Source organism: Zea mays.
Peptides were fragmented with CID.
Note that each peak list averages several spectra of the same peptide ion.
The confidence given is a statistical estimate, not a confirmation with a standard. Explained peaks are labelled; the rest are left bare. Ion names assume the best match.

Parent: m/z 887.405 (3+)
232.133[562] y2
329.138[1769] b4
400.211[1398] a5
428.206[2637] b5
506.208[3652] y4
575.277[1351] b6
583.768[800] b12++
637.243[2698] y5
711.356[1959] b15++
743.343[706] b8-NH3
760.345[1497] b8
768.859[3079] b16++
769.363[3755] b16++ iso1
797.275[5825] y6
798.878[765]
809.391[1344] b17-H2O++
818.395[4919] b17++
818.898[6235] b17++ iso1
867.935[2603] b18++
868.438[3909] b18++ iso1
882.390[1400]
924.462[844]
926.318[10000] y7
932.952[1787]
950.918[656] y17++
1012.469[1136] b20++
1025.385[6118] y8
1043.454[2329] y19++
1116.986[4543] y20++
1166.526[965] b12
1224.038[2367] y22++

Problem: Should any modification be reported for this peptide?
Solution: Yes: carbamidomethylation on C20 and carbamidomethylation on C23.

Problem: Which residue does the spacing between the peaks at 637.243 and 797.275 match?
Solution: The separation is 160.032, consistent with cysteine (C) with carbamidomethylation at residue mass 160.031.

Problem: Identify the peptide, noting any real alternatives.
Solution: GGVDVFGQTHPAIAADVVEC(+57.02)MNC(+57.02)GR
Posterior probability: 99%
Competing matches: n/a